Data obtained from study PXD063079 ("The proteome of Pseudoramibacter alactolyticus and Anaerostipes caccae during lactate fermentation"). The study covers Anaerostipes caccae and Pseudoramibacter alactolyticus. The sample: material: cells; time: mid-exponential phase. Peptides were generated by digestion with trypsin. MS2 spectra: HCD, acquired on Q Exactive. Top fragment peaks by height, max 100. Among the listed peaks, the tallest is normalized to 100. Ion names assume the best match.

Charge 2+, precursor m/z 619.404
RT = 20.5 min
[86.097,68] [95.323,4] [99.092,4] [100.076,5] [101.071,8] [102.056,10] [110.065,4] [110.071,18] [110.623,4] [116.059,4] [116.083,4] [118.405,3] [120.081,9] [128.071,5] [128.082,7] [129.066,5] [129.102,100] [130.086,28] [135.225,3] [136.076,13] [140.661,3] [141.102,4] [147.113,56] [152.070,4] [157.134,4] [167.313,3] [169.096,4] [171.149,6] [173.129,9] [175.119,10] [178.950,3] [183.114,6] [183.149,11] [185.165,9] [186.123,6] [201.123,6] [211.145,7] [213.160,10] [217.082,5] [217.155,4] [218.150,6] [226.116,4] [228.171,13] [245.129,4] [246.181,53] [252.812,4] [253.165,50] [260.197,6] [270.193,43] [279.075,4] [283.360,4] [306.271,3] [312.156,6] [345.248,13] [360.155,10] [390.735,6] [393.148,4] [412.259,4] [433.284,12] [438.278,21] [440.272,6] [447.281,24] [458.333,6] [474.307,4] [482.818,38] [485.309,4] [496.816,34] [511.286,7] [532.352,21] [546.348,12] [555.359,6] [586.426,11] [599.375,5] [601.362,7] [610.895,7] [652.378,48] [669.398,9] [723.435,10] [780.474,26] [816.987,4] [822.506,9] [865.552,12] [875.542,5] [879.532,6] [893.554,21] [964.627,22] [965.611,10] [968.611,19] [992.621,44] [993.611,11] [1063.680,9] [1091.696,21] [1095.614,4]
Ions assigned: 147.113 y1, 246.181 y2, 345.248 y3, 458.333 y4, 586.426 y5, 968.611 y9, 270.193 b2, 652.378 b6, 780.474 b7, 390.735 b7(2+), 893.554 b8, 447.281 b8(2+), 992.621 b9, 496.816 b9(2+), 1091.696 b10, 546.348 b10(2+), 129.102 y1-H2O, 130.086 y1-NH3, 228.171 y2-H2O, 253.165 b2-NH3, 875.542 b8-H2O, 438.278 b8-H2O(2+), 964.627 a9, 610.895 parent-NH3(2+), 183.149 int PL-CO, 185.165 int LV-CO, 211.145 int PL, 213.160 int LV, 511.286 int PLGDK, 86.097 Imm-L/I
Hits:
* LRPLGDKLVVK (prob. 99%)
Mods: none
Elemental formula: C57H104N16O14
Monoisotopic mass: 1236.7918 Da
Matched intensity: 65%
Bonds covered: 6 of 10
Source protein: Co-chaperonin GroES (groS, E6MF27)
Location: 3-13
Protein's organism: Pseudoramibacter alactolyticus
Observed mass: 1236.793 Da